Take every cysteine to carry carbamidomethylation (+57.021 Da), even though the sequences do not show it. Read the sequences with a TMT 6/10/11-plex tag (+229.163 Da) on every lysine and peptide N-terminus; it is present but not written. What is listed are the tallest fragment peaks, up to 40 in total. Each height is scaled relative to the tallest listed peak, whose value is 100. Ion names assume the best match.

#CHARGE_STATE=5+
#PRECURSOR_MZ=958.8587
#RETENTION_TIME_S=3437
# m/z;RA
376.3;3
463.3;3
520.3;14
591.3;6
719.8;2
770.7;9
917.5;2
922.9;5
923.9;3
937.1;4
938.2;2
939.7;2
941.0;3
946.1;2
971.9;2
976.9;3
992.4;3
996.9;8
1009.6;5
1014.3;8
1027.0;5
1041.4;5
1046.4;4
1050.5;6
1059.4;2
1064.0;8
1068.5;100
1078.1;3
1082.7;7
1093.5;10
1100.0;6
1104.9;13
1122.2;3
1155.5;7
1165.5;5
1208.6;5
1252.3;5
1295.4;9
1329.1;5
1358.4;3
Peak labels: 376.3 (y1+), 463.3 (y2+), 520.3 (y3+), 591.3 (y4+), 719.8 (b10++), 976.9 (b14++), 1093.5 (b24+++), 1104.9 (b16++), 1155.5 (b17++), 1295.4 (b29+++ or b20-H2O++)
Ranking:
#1 M[+15.9949]QVDQEEPHVEEQQQQTPAENKAESEEMETSQAGSK (95%)
Theoretical neutral mass: 4789.2539 Da
Explained intensity: 23%
Bond coverage: 9 of 35
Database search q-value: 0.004
From protein: Heat shock 70 kDa protein 4 (HSPA4, P34932)
Position in protein: 522-557
Protein's organism: Homo sapiens
Residues whose order the peaks leave open: M1-V10, E11-Q14, P18-E24, S25-Q32

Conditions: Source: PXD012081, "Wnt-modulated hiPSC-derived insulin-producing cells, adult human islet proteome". Sample source (organism): Homo sapiens. The enzyme used for digestion was trypsin. Acquired on Orbitrap Fusion with CID. Expect fragment mass errors of up to 0.5 m/z.